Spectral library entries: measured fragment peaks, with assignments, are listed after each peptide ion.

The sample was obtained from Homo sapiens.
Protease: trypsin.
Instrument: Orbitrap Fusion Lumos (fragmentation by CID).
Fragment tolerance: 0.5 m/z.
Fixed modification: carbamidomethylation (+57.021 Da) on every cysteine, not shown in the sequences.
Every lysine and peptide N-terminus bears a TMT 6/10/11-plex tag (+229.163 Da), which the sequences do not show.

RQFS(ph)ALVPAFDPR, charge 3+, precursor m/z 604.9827
(175.06;1)
(254.20;1)
(272.16;42) [y2]
(273.04;2)
(365.68;1)
(376.22;1)
(399.18;3)
(401.28;2)
(431.35;15)
(457.96;1)
(492.90;3)
(506.63;6) [b6^2]
(507.47;5)
(530.29;2)
(542.35;5)
(546.98;1)
(549.91;1)
(556.26;25) [b7^2 or b8-H3PO4^2]
(560.41;2)
(578.18;1)
(580.53;1)
(581.92;1)
(585.43;2)
(587.10;2)
(591.01;1)
(593.07;1)
(595.91;3) [b8-H2O^2]
(598.19;2)
(640.46;1)
(666.17;1)
(702.29;9) [y6]
(703.54;2)
(713.57;2)
(722.42;47) [b11-H3PO4^2]
(731.26;1)
(771.33;100) [b11^2]
(801.32;2)
(914.44;1)
(989.61;9)
(1012.34;1)
(1013.48;1)
(1111.58;15) [b7]
ID confidence: very high